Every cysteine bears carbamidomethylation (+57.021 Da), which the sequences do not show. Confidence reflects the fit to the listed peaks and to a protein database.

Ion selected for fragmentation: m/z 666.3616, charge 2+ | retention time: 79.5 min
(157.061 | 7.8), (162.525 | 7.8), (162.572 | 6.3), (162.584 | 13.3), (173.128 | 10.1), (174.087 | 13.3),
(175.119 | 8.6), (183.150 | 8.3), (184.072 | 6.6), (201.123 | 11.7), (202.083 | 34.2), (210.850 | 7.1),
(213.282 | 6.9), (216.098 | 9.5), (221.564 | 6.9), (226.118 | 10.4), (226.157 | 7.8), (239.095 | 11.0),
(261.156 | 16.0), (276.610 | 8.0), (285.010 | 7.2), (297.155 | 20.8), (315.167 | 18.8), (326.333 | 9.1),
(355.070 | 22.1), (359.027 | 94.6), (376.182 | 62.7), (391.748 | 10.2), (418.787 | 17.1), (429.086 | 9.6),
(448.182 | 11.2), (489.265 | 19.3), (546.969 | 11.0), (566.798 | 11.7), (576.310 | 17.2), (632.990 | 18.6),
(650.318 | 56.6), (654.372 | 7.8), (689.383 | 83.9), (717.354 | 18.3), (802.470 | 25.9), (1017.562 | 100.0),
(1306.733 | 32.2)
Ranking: {"NSISQISILN[+0.9840]GGK": "low, 50%", "NSISQLSILN[+0.9840]GGK": "low, 50%"}
These differ only by I and L, which have the same mass.
Identified fragments, assuming the first: SI-CO internal at 173.128 | a_2 at 174.087 | b_2-H2O at 184.072 | SI internal at 201.123 | b_2 at 202.083 | SQ internal at 216.098 | y_3 at 261.156 | b_3-H2O at 297.155 | b_3 at 315.167 | y_4 at 376.182 | y_5 at 489.265 | y_7 at 689.383 | y_8 at 802.470 | y_10 at 1017.562

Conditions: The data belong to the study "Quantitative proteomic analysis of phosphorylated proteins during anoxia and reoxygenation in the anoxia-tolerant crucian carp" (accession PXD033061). Species: Carassius carassius. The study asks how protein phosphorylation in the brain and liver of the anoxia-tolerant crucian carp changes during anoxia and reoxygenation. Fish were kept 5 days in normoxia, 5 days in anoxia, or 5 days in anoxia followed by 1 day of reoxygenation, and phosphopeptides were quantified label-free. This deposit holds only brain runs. The sample: material: brain; extract: phosphopeptides (TiO2 enrichment). The proteins were cleaved with trypsin. Instrument | Q Exactive.